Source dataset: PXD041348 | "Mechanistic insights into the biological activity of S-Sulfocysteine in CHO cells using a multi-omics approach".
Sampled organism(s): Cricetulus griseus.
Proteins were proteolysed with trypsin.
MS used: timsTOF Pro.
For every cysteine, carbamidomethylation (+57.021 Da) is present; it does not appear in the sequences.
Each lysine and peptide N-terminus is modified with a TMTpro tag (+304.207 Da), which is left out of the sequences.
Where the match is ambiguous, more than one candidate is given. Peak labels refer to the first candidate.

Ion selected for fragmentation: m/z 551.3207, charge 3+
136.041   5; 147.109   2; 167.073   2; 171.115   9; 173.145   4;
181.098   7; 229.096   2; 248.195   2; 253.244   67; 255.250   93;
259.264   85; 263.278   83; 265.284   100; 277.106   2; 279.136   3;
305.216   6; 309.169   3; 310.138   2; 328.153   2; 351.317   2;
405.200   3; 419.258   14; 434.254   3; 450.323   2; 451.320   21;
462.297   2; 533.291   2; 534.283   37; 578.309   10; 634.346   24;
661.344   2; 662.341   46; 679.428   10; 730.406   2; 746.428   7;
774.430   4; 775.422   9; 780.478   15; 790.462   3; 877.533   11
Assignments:
mz,ion
305.216,tag ion
419.258,b1
451.320,y1
534.283,b2
634.346,a3
662.341,b3
679.428,y3
775.422,b4
780.478,y4
877.533,y5
Top hit: NDQIPTEVK (prob. 99%)
Modifications: only the fixed ones
Chemical formula: C60[13C]14H124N14[15N]4O23
Calculated monoisotopic mass: 1650.9438 Da
Explained intensity: 27%
Bond coverage: 7 of 8
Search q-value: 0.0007
Protein: FUN14 domain-containing protein 2 (Fundc2, A0A061HYK1)
Species: Cricetulus griseus
Observed mass: 1650.940 Da
Stretches of unproven order: E7-V8